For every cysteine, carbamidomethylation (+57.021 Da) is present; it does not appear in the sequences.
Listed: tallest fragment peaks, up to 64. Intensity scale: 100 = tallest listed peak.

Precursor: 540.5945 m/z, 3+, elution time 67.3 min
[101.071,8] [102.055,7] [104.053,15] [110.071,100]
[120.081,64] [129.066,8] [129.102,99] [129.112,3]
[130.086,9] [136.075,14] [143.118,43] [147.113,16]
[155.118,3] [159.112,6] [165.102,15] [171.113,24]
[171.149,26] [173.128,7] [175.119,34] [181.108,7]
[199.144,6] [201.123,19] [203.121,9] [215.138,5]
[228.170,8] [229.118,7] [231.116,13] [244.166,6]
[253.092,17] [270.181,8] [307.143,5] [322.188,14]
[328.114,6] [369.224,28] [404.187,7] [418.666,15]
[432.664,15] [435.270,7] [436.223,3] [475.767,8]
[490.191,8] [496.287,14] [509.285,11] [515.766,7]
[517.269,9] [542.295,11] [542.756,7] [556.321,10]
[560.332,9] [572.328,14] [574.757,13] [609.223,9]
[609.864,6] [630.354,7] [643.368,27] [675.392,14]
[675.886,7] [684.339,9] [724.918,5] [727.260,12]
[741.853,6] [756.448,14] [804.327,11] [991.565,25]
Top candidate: HDGASSDGHLAHIFR
Chance of being right: 99%
Modifications: none
Elemental formula: C69H102N24O22
Mass error: +1.0 ppm
Backbone bonds with an ion: 10 of 14
Organism: Homo sapiens
Neutral mass: 1618.762 Da
Matched peaks: y1 175.119; y2 322.188; y3 435.270; y4 572.328; y5 643.368; y6 756.448; y8(2+) 475.767; y13(2+) 684.339; y14(2+) 741.853; b2 253.092; b8 727.260; b9(2+) 432.664; imm H 110.071; imm F 120.081; imm R 129.112

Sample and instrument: The sample originates from Homo sapiens. Proteins were proteolysed with trypsin. Fragmentation: HCD.